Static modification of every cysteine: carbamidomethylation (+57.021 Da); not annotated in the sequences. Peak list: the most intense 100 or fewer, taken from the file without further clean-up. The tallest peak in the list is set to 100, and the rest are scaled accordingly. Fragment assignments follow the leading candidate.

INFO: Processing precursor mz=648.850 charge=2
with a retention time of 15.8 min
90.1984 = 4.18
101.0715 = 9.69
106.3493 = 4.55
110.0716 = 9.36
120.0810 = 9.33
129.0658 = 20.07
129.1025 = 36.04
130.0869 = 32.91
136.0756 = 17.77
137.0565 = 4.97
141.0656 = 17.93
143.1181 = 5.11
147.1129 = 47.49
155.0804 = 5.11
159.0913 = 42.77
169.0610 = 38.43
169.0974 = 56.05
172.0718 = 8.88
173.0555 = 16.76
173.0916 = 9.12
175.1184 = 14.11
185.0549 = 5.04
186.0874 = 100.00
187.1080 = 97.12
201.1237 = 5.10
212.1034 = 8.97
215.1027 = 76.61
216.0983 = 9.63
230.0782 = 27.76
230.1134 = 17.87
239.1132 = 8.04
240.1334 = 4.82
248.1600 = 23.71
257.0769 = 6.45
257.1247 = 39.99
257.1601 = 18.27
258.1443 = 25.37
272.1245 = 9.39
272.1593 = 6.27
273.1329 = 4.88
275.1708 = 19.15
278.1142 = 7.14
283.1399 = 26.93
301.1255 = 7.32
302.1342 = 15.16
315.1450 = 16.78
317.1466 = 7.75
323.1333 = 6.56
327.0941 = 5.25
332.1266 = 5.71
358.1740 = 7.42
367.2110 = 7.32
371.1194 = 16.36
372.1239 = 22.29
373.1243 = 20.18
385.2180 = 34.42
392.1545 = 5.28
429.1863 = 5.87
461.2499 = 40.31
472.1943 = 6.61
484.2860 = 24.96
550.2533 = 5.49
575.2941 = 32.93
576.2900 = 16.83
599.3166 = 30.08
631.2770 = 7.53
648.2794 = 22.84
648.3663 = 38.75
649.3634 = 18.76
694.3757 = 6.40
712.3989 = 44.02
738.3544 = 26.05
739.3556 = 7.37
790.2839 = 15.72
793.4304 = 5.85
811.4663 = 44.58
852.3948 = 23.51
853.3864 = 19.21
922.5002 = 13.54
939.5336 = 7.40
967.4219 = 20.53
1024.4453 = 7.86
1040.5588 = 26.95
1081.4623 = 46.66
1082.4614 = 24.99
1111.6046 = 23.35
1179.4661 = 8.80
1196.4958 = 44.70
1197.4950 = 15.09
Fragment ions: 147.1129 [y1], 248.1600 [y2], 385.2180 [y3], 484.2860 [y4], 599.3166 [y5], 712.3989 [y6], 811.4663 [y7], 939.5336 [y8], 1040.5588 [y9], 1111.6046 [y10], 186.0874 [b2], 257.1247 [b3], 358.1740 [b4], 129.1025 [y1-H2O], 130.0869 [y1-NH3], 367.2110 [y3-H2O], 694.3757 [y6-H2O], 922.5002 [y8-NH3], 169.0610 [b2-NH3], 239.1132 [b3-H2O], 101.0715 [imm(Q)], 110.0716 [imm(H)]
Ranked matches:
  GQATQVLDVHTK - 0.99
Mods: none; Molecular formula: C55H93N17O19; Taxon: Myxococcus xanthus; Residues the ladder does not order: G1-Q2

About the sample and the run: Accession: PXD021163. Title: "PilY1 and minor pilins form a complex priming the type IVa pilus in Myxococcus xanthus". The material is from Myxococcus xanthus DK 1622. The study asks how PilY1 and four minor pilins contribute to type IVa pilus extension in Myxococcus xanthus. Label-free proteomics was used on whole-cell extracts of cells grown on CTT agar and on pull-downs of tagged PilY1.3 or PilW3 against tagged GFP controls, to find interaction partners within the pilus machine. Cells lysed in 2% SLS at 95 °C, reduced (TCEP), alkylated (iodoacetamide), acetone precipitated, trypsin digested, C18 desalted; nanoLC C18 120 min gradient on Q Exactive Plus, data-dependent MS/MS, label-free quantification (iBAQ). Sample details: strain: DK1622 derivative. Peptides were produced with trypsin as the protease.